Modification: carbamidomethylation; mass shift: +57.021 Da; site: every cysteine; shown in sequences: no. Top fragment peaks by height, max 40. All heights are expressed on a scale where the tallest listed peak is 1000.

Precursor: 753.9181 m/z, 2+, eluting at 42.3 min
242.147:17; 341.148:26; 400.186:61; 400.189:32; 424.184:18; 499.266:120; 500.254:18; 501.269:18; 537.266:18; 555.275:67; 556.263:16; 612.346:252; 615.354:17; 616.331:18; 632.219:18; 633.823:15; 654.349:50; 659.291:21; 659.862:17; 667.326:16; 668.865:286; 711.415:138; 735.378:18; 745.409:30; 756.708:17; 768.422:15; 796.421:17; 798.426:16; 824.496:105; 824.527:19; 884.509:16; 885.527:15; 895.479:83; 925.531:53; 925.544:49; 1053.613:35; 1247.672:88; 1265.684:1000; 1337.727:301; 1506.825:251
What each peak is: {"400.189": "y4", "499.266": "y5", "612.346": "y6", "711.415": "y7", "824.496": "y8", "925.544": "y9", "1053.613": "y10", "1265.684": "y12", "668.865": "y13(2+)", "242.147": "b3", "796.421": "b8", "895.479": "b9", "1247.672": "y12-H2O", "659.862": "y13-H2O(2+)", "768.422": "a8", "745.409": "precursor-NH3(2+)", "1506.825": "precursor", "341.148": "internal PDQ", "555.275": "internal PDQTL", "654.349": "internal PDQTLV"}
Top candidate: GLAPDQTLVLVN(-nh3)GAR
Chance of being right: 70%
Other candidates: anything else, probability 30%
Measured neutral mass: 1505.822 Da

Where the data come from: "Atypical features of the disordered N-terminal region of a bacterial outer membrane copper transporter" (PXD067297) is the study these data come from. The sample was prepared from Caulobacter vibrioides NA1000. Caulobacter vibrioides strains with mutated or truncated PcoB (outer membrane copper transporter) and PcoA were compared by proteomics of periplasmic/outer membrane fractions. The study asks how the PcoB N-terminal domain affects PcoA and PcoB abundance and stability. Experimental condition: strain: NA1000; medium: PYE. Proteins were digested with trypsin. Measured on timsTOF Pro.